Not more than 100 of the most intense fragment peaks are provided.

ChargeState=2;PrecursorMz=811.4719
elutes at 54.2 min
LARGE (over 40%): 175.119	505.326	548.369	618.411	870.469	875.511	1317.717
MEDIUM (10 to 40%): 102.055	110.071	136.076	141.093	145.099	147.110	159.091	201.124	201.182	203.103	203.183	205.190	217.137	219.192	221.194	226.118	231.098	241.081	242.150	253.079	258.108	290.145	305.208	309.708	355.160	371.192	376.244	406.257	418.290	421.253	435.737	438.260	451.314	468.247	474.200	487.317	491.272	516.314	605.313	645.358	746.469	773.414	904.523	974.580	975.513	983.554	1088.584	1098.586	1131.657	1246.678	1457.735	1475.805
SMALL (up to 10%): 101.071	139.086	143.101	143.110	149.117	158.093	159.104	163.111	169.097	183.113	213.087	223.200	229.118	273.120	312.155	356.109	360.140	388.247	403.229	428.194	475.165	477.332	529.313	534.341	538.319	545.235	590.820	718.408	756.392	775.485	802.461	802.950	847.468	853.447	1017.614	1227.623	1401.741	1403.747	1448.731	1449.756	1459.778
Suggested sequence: [iTRAQ8plex]-ADNLEQLIFVR, 90%
Modified residues: an iTRAQ 8-plex tag on the N-terminus; Chemical formula: C66[13C]7H120N19[15N]O21; Calculated monoisotopic mass: 1620.9142 Da; Error: +9.3 ppm; Share of listed intensity explained: 23%; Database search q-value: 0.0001; Protein: C-type lectin 1 (C7M84_019247, A0A3R7NP07); Taxon: Penaeus vannamei; Precursor neutral mass: 1620.929 Da; Specificity: one end was not made by the enzyme; Order taken from the database: F9-V10
Annotated peaks: 175.119 -> y1, 421.253 -> y3, 534.341 -> y4, 775.485 -> y6, 388.247 -> y6++, 904.523 -> y7, 1017.614 -> y8, 1131.657 -> y9, 1246.678 -> y10, 376.244 -> b1, 491.272 -> b2, 605.313 -> b3, 718.408 -> b4, 975.513 -> b6, 1088.584 -> b7, 158.093 -> y1-NH3, 802.461 -> prec-H2O++, 802.950 -> prec-NH3++, 371.192 -> int. LEQ, 101.071 -> Q immonium, 102.055 -> E immonium

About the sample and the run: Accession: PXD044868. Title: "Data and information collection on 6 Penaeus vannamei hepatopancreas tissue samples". Species: Penaeus vannamei. The sample: material: hepatopancreas; treatment: white spot syndrome virus infection; time: 12 h post infection. The proteins were cleaved with trypsin. Instrument for these spectra: Q Exactive HF.